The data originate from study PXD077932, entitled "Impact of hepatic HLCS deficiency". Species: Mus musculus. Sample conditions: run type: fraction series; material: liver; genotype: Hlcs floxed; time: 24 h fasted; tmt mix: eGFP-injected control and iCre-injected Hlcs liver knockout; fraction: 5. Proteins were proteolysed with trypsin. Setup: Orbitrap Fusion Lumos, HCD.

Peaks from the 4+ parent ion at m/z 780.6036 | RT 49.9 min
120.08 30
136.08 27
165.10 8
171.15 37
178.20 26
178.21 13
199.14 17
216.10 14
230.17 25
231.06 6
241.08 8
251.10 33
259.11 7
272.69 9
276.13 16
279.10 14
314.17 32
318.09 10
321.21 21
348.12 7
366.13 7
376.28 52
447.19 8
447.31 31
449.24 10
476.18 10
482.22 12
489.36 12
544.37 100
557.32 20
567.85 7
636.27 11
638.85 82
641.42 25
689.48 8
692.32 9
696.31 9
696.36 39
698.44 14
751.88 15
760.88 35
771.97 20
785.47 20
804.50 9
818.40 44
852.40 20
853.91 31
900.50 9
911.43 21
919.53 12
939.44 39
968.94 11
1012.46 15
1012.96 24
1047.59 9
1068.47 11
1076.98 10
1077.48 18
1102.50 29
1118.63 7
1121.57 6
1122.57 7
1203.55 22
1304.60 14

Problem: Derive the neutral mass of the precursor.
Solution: Multiplying (m/z − 1.00728) by 4 gives a neutral mass of 3118.385 Da.

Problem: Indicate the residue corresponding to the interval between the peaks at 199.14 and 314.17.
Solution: The residue mass of aspartate (D) is 115.03, which matches the gap of 115.03.

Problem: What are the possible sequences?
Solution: VVDYSQFQESDDADEDYGRDSGPPAK(tmt) (near certain, 99%)

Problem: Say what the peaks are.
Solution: 120.08 = F immonium, 136.08 = Y immonium, 171.15 = a2, 199.14 = b2, 216.10 = internal SQ, 230.17 = tag ion, 231.06 = internal DD, 251.10 = internal YS, 272.69 = y3++, 276.13 = internal QF, 279.10 = internal DY, 314.17 = b3, 318.09 = internal SDD, 321.21 = y4++, 348.12 = internal DYS-H2O, 366.13 = internal DYS, 376.28 = y1, 447.31 = y2, 544.37 = y3, 557.32 = y9++, 638.85 = y10++, 641.42 = y4, 692.32 = b6, 696.36 = y11++, 698.44 = y5, 751.88 = y12-H2O++, 760.88 = y12++, 785.47 = y6, 818.40 = y13++, 853.91 = y14++, 900.50 = y7, 911.43 = y15++, 968.94 = y16++, 1012.46 = y17++, 1012.96 = y17++ 13C, 1068.47 = y18-NH3++, 1076.98 = y18++, 1077.48 = y18++ 13C

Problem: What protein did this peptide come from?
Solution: Nuclear ubiquitous casein and cyclin-dependent kinase substrate 1 (Nucks1, Q80XU3), residues 10 to 35.

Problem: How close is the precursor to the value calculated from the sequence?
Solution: The theoretical value, m/z 780.6033, yields a relative error of +0.3 ppm.

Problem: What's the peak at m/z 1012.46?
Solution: It is y17++ at m/z 1012.46: the last 17 residues (SDDADEDYGRDSGPPAK), charge 2+.